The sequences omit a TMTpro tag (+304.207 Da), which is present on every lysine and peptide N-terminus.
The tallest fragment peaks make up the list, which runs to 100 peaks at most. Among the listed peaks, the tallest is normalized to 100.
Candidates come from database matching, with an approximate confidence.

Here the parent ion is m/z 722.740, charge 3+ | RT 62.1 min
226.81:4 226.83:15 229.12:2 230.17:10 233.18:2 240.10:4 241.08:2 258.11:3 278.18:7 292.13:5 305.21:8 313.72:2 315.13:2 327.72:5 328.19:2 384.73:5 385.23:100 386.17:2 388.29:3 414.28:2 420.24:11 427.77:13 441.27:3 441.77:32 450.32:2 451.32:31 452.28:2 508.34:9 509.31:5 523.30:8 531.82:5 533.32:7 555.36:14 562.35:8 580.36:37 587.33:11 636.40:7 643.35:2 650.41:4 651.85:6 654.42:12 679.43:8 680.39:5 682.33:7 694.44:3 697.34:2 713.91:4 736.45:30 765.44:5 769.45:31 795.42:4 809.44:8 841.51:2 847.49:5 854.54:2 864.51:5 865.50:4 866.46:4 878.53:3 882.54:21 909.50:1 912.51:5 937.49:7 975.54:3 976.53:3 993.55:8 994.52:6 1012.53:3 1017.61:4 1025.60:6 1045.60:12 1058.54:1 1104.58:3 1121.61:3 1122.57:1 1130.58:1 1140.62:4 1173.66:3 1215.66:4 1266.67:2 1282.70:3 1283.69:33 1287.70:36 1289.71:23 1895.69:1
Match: HLVDLYQQ[+0.9840]QGVEK
Conf.: 0.90
Other contenders: HLVDLYQQQ[+0.9840]GVEK, probability 0.10
Positional isomers that this scan does not fully resolve.
Modified residues: deamidation on Q8
Intensity explained: 59%
Backbone bonds with an ion: 11 of 12
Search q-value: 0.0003
Precursor neutral mass: 2165.198 Da
Order taken from the database: H1-L2
Identified fragments (first sequence):
229.12	int DL
258.11	int QQ[+0.9840]
278.18	b2^2
292.13	int YQ
305.21	cleaved tag
315.13	int Q[+0.9840]QG
327.72	b3^2
328.19	int LVD
385.23	b4^2
386.17	int QQ[+0.9840]Q
414.28	a1
441.27	int LVDL
441.77	b5^2
451.32	y1
523.30	b6^2
555.36	b2
562.35	y2-18
580.36	y2
587.33	b7^2
651.85	b8^2
654.42	b3
679.43	y3
736.45	y4
769.45	b4
847.49	y5-17
854.54	a5
864.51	y5
882.54	b5
975.54	y6-18
976.53	y6-17
993.55	y6
1017.61	a6
1045.60	b6
1104.58	y7-17
1121.61	y7
1173.66	b7
1266.67	y8-18

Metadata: Protein cleavage by trypsin. The instrument was Orbitrap Fusion Lumos.